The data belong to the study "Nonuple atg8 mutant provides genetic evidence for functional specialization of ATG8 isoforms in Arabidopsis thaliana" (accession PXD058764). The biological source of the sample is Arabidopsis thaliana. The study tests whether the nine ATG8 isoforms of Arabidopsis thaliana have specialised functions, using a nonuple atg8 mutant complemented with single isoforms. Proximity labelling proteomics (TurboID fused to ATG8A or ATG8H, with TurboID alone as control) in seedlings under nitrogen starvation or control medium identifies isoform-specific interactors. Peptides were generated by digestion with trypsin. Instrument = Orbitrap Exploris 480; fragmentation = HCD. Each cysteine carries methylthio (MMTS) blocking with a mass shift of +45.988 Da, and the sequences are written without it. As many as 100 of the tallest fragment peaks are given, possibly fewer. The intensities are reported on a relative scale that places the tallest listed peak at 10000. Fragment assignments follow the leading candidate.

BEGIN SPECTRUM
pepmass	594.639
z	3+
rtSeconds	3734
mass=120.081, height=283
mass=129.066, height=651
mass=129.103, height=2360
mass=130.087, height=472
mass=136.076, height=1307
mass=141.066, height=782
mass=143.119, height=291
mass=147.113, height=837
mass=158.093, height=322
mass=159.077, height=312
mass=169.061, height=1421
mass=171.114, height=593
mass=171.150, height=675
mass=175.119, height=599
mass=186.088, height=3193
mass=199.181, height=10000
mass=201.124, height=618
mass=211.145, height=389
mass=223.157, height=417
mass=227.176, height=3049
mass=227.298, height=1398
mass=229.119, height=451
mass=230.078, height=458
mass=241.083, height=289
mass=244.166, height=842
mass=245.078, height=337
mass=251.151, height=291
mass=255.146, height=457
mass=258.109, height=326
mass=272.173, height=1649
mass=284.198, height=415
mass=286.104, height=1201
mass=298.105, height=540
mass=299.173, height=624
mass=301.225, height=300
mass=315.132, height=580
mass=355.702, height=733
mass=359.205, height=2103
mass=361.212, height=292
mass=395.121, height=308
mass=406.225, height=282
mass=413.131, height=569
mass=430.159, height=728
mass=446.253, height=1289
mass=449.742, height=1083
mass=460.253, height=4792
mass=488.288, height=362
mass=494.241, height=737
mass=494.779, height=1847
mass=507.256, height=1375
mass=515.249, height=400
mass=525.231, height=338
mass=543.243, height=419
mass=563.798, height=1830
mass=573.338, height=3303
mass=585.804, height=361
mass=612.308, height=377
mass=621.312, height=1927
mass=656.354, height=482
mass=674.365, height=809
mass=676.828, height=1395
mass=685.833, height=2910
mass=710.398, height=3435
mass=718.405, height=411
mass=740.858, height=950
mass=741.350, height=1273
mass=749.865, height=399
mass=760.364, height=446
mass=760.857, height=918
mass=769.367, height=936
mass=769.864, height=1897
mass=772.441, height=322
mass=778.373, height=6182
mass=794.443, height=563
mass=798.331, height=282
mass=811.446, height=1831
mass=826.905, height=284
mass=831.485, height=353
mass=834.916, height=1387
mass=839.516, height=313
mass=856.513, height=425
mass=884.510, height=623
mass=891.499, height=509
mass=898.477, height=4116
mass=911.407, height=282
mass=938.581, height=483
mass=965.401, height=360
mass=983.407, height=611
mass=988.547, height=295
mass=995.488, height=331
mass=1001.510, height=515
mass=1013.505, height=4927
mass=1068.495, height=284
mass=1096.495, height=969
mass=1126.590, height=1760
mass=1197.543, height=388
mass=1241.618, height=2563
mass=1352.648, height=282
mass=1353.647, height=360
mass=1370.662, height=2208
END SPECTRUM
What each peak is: {"175.119": "y1", "272.173": "y2", "359.205": "y3", "460.253": "y4", "573.338": "y5", "710.398": "y6", "355.702": "y6^2", "811.446": "y7", "406.225": "y7^2", "898.477": "y8", "449.742": "y8^2", "1013.505": "y9", "507.256": "y9^2", "1126.590": "y10", "563.798": "y10^2", "1241.618": "y11", "621.312": "y11^2", "1370.662": "y12", "685.833": "y12^2", "749.865": "y13^2", "778.373": "y14^2", "834.916": "y15^2", "227.176": "b2", "284.198": "b3", "158.093": "y1-NH3", "255.146": "y2-NH3", "995.488": "y9-H2O", "612.308": "y11-H2O^2", "1352.648": "y12-H2O", "676.828": "y12-H2O^2", "740.858": "y13-H2O^2", "741.350": "y13-NH3^2", "769.367": "y14-H2O^2", "769.864": "y14-NH3^2", "199.181": "a2", "143.119": "int LG-CO", "171.114": "int LG", "186.088": "int GQ", "201.124": "int DL-CO", "223.157": "int HI-CO", "229.119": "int DL", "245.078": "int ED", "251.151": "int HI", "258.109": "int QE", "299.173": "int LGQ", "315.132": "int GQE", "430.159": "int GQED", "1353.647": "y12-H2O isotope"}
Best hit: ILGQEDLDSTHITSPR
Est. probability: 99%
Monoisotopic mass: 1780.8955 Da
Share of listed intensity explained: 72%
Stretches of unproven order: none